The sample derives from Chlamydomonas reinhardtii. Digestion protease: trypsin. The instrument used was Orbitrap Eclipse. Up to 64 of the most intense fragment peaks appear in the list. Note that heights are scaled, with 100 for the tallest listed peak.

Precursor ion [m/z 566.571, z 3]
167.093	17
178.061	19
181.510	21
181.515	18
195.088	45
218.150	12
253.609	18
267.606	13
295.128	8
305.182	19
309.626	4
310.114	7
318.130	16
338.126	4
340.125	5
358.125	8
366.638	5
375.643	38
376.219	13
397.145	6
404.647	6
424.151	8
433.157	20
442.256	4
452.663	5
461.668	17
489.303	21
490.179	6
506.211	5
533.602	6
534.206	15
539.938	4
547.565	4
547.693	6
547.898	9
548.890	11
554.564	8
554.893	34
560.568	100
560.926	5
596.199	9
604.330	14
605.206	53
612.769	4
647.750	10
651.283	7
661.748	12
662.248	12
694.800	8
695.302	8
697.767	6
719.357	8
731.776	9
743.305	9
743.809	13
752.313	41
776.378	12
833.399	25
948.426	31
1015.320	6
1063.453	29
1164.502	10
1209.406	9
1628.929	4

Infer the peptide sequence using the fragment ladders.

The precursor appears at m/z 566.571 with charge 3+; its neutral mass is 1696.691 Da.

y-ion series, C-terminus onward, starting at 19.018 (water plus a proton):
y2 218.150: +199.132 = tentatively A + K, order unknown
y3 305.182: +87.032 = S
y4 376.219: +71.037 = A
y5 489.303: +113.084 = L/I
y6 604.330: +115.027 = D
y7 719.357: +115.027 = D
y8 776.378: +57.021 = G
y9 833.399: +57.021 = G
y10 948.426: +115.027 = D
y11 1063.453: +115.027 = D
y12 1164.502: +101.049 = T
Between the last y ion and the whole peptide (MH+): 533.20 = a gap, not read here

b series, read from the N-terminus, beginning at a proton (1.007):
b2 195.088: +194.081 = tentatively G + H, order unknown
b3 310.114: +115.026 = D
b4 397.145: +87.031 = S
b5 534.206: +137.061 = H
b? 1209.406: +675.200 = a gap, not read here

These singly charged ions give only part of the sequence: <194.081>DSHTDDGGDDLAS<199.132>. L = Leu or Ile.

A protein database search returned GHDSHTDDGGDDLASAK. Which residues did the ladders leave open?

The gap of 194.081 is GH, calculated 194.080.
The gap of 199.132 is AK, calculated 199.132.
Its calculated mass is 1696.692 Da, and the precursor gives 1696.691.

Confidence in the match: high
Matched peaks: 167.093: a2; 195.088: b2; 218.150: y2; 267.606: b5^2+; 305.182: y3; 310.114: b3; 318.130: b6^2+; 340.125: int. HDS; 366.638: b7-18^2+; 375.643: b7^2+; 376.219: y4; 397.145: b4; 424.151: b8-18^2+; 433.157: b8^2+; 452.663: b9-18^2+; 461.668: b9^2+; 489.303: y5; 490.179: b10^2+; 506.211: a5; 534.206: b5; 547.565: y16^3+; 547.693: b11^2+; 560.568: prec-18^3+; 596.199: b12-18^2+; 604.330: y6; 605.206: b12^2+; 651.283: y13^2+; 661.748: b13^2+; 662.248: b13^2+ iso1; 694.800: y14^2+; 695.302: y14^2+ iso1; 719.357: y7; 731.776: b15-18^2+; 743.305: y15-18^2+; 743.809: y15-18^2+ iso1; 752.313: y15^2+; 776.378: y8; 833.399: y9; 948.426: y10; 1063.453: y11; 1164.502: y12; 1209.406: b12